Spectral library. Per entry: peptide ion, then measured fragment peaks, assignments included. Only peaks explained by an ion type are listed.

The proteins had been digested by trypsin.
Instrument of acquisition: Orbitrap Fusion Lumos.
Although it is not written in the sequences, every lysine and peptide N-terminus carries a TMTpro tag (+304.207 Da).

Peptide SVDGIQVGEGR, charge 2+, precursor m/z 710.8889
m/z: 215.114; Int: 32 y2-NH3
m/z: 232.140; Int: 188 y2
m/z: 299.171; Int: 32 int(GIQ)
m/z: 305.214; Int: 78 whole tag
m/z: 392.246; Int: 85 b1
m/z: 401.177; Int: 46 y4-NH3
m/z: 414.198; Int: 16 int(DGIQ)
m/z: 418.204; Int: 65 y4
m/z: 491.314; Int: 49 b2
m/z: 500.246; Int: 25 y5-NH3
m/z: 517.273; Int: 38 y5
m/z: 606.341; Int: 269 b3
m/z: 628.304; Int: 22 y6-NH3
m/z: 645.329; Int: 47 y6
m/z: 663.362; Int: 160 b4
m/z: 701.885; Int: 68 prec-H2O^2
m/z: 702.377; Int: 51 prec-NH3^2
m/z: 748.454; Int: 45 a5
m/z: 776.446; Int: 152 b5
m/z: 798.411; Int: 39 y8-NH3
m/z: 815.436; Int: 999 y8
m/z: 876.511; Int: 15 a6
m/z: 886.494; Int: 17 b6-H2O
m/z: 904.504; Int: 165 b6
m/z: 913.439; Int: 17 y9-NH3
m/z: 930.461; Int: 86 y9
m/z: 1029.528; Int: 86 y10
m/z: 1060.594; Int: 18 b8
Confidence: 0.99

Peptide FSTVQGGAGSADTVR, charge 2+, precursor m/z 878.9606
m/z: 175.119; Int: 311 y1
m/z: 257.160; Int: 43 y2-NH3
m/z: 274.187; Int: 73 y2
m/z: 305.214; Int: 189 whole tag
m/z: 358.208; Int: 46 y3-NH3
m/z: 375.234; Int: 999 y3
m/z: 424.288; Int: 246 a1
m/z: 452.283; Int: 541 b1
m/z: 473.235; Int: 45 y4-NH3
m/z: 490.261; Int: 82 y4
m/z: 539.314; Int: 203 b2
m/z: 612.367; Int: 71 a3
m/z: 622.351; Int: 105 b3-H2O
m/z: 640.362; Int: 298 b3
m/z: 705.351; Int: 95 y7
m/z: 711.436; Int: 89 a4
m/z: 739.431; Int: 293 b4
m/z: 776.388; Int: 46 y8
m/z: 867.487; Int: 184 b5
m/z: 868.492; Int: 193 b5 isotope
m/z: 890.431; Int: 289 y10
m/z: 924.508; Int: 61 b6
m/z: 981.534; Int: 68 b7
m/z: 982.536; Int: 75 b7 isotope
m/z: 1001.468; Int: 120 y11-NH3
m/z: 1002.466; Int: 124 y11-NH3 isotope
m/z: 1018.489; Int: 259 y11
m/z: 1019.492; Int: 282 y11 isotope
m/z: 1052.567; Int: 69 b8
m/z: 1109.586; Int: 40 b9
m/z: 1117.557; Int: 149 y12
m/z: 1218.604; Int: 81 y13
m/z: 1305.636; Int: 232 y14
m/z: 1382.689; Int: 69 b12
Confidence: 0.99

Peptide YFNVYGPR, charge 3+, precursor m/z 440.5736
m/z: 120.080; Int: 442 imm F
m/z: 136.075; Int: 275 imm Y
m/z: 175.118; Int: 90 y1
m/z: 255.145; Int: 75 y2-NH3
m/z: 272.171; Int: 113 y2
m/z: 305.214; Int: 172 whole tag
m/z: 312.166; Int: 143 y3-NH3
m/z: 329.192; Int: 688 y3
m/z: 468.277; Int: 999 b1
m/z: 475.230; Int: 81 y4-NH3
m/z: 492.255; Int: 805 y4
m/z: 591.321; Int: 112 y5
m/z: 615.345; Int: 350 b2
m/z: 701.396; Int: 75 a3
m/z: 705.365; Int: 56 y6
m/z: 729.388; Int: 507 b3
Confidence: 0.99

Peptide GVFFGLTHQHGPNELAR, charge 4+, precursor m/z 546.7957
m/z: 110.071; Int: 155 imm H
m/z: 120.081; Int: 999 imm F
m/z: 175.119; Int: 130 y1
m/z: 211.118; Int: 25 int(TH-CO)
m/z: 221.103; Int: 26 int(TH-H2O)
m/z: 239.113; Int: 106 int(TH)
m/z: 246.155; Int: 50 y2
m/z: 266.124; Int: 82 int(HQ)
m/z: 305.213; Int: 37 whole tag
m/z: 350.191; Int: 57 y6^2
m/z: 359.240; Int: 88 y3
m/z: 362.235; Int: 374 b1
m/z: 367.172; Int: 61 int(THQ)
m/z: 386.862; Int: 30 y10^3
m/z: 433.308; Int: 270 a2
m/z: 447.231; Int: 44 y8^2
m/z: 461.304; Int: 950 b2
m/z: 488.281; Int: 76 y4
m/z: 502.257; Int: 59 y9-H2O^2
m/z: 502.751; Int: 83 y9-NH3^2
m/z: 579.791; Int: 157 y10^2
m/z: 580.377; Int: 131 a3
m/z: 602.324; Int: 98 y5
m/z: 608.372; Int: 671 b3
m/z: 621.799; Int: 34 y11-NH3^2
m/z: 630.314; Int: 139 y11^2
m/z: 699.376; Int: 206 y6
m/z: 706.859; Int: 86 y13-NH3^2
m/z: 715.367; Int: 252 y13^2
m/z: 756.397; Int: 471 y7
m/z: 788.900; Int: 106 y14^2
m/z: 812.462; Int: 177 b5
m/z: 862.428; Int: 23 y15^2
m/z: 876.430; Int: 32 y8-NH3
m/z: 893.456; Int: 475 y8
m/z: 925.544; Int: 25 b6
m/z: 1003.506; Int: 48 y9-H2O
m/z: 1004.494; Int: 63 y9-NH3
m/z: 1021.515; Int: 198 y9
m/z: 1158.575; Int: 36 y10
Confidence: 0.99

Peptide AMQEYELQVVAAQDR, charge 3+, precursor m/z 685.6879
m/z: 136.075; Int: 466 imm Y
m/z: 175.118; Int: 194 y1
m/z: 228.135; Int: 37 int(QV)
m/z: 242.149; Int: 95 int(LQ)
m/z: 275.103; Int: 42 int(EY-H2O)
m/z: 293.113; Int: 140 int(EY)
m/z: 305.214; Int: 76 whole tag
m/z: 376.251; Int: 240 b1
m/z: 418.205; Int: 55 y3
m/z: 489.238; Int: 204 y4
m/z: 507.286; Int: 196 b2
m/z: 560.277; Int: 343 y5
m/z: 607.355; Int: 37 a3
m/z: 635.349; Int: 323 b3
m/z: 659.344; Int: 719 y6
m/z: 736.398; Int: 75 a4
m/z: 758.413; Int: 405 y7
m/z: 764.390; Int: 999 b4
m/z: 868.462; Int: 42 y8-H2O
m/z: 869.448; Int: 73 y8-NH3
m/z: 886.472; Int: 305 y8
m/z: 927.455; Int: 130 b5
m/z: 999.556; Int: 114 y9
m/z: 1056.497; Int: 522 b6
m/z: 1128.604; Int: 45 y10
m/z: 1169.579; Int: 113 b7
m/z: 1297.648; Int: 41 b8
Confidence: 0.99